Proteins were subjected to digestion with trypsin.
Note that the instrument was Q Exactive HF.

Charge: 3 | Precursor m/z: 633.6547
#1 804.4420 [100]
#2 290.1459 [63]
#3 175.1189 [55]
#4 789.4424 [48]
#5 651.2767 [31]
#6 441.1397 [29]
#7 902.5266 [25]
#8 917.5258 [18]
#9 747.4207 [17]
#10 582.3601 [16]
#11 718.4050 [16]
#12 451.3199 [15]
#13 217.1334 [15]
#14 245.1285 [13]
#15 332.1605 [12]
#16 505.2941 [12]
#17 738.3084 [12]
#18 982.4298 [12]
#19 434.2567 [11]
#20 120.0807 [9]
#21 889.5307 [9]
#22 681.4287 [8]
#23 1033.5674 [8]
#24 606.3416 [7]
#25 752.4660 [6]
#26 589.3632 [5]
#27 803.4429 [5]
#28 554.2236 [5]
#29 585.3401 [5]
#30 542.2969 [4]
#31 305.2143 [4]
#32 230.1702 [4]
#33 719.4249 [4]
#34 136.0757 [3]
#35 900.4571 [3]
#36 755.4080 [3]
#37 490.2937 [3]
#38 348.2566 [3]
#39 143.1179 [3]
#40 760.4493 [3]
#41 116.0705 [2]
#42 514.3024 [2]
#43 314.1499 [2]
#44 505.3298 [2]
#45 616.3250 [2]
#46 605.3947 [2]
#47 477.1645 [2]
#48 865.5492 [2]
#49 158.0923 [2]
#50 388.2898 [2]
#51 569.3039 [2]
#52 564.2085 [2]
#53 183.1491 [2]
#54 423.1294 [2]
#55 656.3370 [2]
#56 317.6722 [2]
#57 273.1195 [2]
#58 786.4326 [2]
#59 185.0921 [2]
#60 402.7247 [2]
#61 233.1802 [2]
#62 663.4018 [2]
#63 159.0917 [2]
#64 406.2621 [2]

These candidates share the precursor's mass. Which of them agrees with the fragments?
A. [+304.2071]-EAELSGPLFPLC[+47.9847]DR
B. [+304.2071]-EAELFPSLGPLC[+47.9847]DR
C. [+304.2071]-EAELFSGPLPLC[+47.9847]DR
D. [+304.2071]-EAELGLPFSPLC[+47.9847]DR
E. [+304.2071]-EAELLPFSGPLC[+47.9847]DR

Chosen: D ([+304.2071]-EAELGLPFSPLC[+47.9847]DR).

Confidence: good
Matched peaks:
immonium F	120.08
y1-NH3	158.09
y1	175.12
int(SP)	185.09
int(PF-CO)	217.13
int(PF)	245.13
y2-NH3	273.12
y2	290.15
whole tag	305.21
int(PFS-H2O)	314.15
int(PFS)	332.16
a1	406.26
y3-H2O	423.13
b1	434.26
y3	441.14
int(PLC[+47.9847]D)	477.16
b2	505.29
int(PFSPL)	542.30
y4	554.22
a3	606.34
b3-H2O	616.33
y5	651.28
a4	719.42
y6	738.31
b4	747.42
b5-H2O	786.43
b5	804.44
a6	889.53
b6	917.53
y8	982.43